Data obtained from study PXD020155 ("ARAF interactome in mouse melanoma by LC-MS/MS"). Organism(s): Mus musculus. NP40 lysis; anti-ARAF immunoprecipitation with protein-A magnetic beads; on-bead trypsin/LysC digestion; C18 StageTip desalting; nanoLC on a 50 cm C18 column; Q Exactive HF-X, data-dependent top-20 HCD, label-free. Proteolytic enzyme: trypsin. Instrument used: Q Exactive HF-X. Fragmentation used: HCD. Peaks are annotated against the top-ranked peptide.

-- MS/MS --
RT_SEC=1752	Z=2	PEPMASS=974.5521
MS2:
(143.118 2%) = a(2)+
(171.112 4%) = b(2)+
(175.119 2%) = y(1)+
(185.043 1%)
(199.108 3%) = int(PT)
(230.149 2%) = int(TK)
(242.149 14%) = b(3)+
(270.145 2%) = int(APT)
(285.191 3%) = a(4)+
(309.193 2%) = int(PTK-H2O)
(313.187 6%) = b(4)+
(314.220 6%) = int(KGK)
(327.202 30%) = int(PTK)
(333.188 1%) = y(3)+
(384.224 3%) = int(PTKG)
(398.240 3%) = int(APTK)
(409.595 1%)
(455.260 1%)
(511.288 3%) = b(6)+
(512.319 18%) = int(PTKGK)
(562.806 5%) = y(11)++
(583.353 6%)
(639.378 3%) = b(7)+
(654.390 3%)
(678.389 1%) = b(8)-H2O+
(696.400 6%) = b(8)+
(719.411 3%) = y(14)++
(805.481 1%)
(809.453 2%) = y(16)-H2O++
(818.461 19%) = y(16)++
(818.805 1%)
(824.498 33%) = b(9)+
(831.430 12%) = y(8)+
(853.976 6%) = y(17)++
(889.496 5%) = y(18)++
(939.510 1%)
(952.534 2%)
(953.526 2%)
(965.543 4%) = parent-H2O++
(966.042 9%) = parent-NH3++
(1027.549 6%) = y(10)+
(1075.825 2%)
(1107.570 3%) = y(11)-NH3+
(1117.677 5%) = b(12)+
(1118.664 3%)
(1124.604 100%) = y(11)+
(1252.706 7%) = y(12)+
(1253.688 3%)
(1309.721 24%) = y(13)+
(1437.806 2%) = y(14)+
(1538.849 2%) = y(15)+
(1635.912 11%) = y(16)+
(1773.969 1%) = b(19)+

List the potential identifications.
AVAAPTKGKPPVPNSTVSAR
Confidence in the match: very strong, 99%

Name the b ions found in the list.
b2, b3, b4, b6, b7, b8, b9, b12 and b19.

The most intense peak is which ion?
Assignment for m/z 1124.604: y(11)+, i.e. the last 11 residues (PPVPNSTVSAR), charge 1+.

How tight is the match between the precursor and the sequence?
Error -0.3 ppm vs. calculated m/z 974.5524.